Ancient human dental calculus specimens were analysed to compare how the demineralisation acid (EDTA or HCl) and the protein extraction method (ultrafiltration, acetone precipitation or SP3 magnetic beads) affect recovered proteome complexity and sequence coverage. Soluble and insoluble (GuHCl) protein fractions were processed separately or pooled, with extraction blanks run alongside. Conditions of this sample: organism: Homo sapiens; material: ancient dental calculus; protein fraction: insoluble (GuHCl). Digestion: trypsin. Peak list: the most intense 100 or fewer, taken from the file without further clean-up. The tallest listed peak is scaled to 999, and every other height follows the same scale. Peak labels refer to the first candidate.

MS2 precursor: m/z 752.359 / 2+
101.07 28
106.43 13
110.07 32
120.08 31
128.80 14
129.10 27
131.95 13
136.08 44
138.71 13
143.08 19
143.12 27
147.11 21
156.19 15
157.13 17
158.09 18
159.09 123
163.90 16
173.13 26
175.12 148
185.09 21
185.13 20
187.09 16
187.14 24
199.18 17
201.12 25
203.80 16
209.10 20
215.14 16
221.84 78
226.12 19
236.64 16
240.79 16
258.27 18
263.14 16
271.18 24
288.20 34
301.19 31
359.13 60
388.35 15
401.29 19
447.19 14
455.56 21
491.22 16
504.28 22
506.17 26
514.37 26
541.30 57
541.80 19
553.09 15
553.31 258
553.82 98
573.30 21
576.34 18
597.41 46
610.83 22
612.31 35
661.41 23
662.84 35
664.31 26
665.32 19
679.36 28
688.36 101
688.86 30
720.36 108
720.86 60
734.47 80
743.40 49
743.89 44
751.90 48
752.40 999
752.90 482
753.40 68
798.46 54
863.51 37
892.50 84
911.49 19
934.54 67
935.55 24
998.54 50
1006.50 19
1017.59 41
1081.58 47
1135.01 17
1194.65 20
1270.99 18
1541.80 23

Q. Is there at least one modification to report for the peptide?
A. Yes, specifically oxidation on M4 and oxidation on M8.

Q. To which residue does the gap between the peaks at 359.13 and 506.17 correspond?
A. Peak-to-peak difference 147.04; matches methionine (M) with oxidation, residue mass 147.04.

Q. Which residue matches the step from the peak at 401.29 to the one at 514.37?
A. Observed difference: 113.08. Matching residue: leucine or isoleucine (L/I). Residue mass: 113.08.

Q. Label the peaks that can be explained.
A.
imm. H 110.07
y1-NH3 158.09
imm. W 159.09
y1 175.12
y2-NH3 271.18
y2 288.20
b3 359.13
y3 401.29
b4 506.17
y4 514.37
y9-CH4SO^2 541.30
y9-CH4SO^2 iso1 541.80
y9^2 573.30
y5-CH4SO 597.41
y5 661.41
precursor-CH4SO^2 720.36
precursor-CH4SO^2 iso1 720.86
y6-CH4SO 734.47
y6 798.46
y7-CH4SO 863.51
y8-CH4SO 934.54
y8-CH4SO iso1 935.55
y8 998.54
y9-CH4SO 1081.58

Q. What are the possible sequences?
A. DGWM(ox)AEHM(ox)LILR
Confidence in the match: firm